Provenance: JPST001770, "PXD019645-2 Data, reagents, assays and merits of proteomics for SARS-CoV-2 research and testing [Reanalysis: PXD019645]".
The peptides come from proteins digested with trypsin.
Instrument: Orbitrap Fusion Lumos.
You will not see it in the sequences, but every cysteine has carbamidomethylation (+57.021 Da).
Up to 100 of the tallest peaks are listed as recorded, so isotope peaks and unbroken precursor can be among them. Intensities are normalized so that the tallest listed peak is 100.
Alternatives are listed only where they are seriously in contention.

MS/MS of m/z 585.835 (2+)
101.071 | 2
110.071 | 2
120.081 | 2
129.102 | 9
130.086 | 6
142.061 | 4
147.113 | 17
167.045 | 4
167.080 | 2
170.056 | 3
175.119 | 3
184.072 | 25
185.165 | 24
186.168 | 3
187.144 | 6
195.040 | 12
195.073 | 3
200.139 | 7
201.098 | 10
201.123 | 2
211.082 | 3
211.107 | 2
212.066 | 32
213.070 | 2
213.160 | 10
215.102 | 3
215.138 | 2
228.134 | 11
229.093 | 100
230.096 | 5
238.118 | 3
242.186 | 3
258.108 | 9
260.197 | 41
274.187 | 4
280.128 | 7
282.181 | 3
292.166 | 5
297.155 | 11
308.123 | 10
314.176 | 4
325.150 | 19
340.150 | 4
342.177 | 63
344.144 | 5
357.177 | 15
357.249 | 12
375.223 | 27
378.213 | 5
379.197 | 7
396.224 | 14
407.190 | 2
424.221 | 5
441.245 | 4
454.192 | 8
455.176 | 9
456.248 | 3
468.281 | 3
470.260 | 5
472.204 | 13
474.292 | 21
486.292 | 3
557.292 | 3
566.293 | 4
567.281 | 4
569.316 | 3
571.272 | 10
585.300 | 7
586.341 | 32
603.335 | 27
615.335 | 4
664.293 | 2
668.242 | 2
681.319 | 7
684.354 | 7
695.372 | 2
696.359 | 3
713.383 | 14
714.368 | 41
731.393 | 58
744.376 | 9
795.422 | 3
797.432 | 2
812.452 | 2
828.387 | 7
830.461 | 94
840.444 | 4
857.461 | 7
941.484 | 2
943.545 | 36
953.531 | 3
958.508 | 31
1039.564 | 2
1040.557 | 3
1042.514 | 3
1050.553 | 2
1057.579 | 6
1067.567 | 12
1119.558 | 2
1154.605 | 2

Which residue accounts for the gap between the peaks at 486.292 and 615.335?
Between the peaks lies a gap of 129.043, matching glutamate (E), for which the residue mass is 129.043.

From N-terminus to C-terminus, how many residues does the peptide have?
Number of residues: 10.

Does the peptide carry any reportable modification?
Negative.

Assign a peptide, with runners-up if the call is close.
1) IVTLEEEPIK [0.99]

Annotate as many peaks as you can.
260.197 = y2; 958.508 = y8; 185.165 = a2; 147.113 = y1; 357.249 = y3; 213.160 = b2; 744.376 = y6; 129.102 = y1-18; 857.461 = y7; 1057.579 = y9; 130.086 = y1-17; 615.335 = y5; 242.186 = y2-18; 468.281 = y4-18; 486.292 = y4; 1040.557 = y9-17; 186.168 = a2 iso1; 1039.564 = y9-18; 941.484 = y8-17
Likely also present: NNLVQEVDLK [z=2] - 229.093 = b2; 342.177 = b3; 375.223 = y3; 441.245 = b4; 474.292 = y4; 603.335 = y5; 731.393 = y6; 830.461 = y7; 943.545 = y8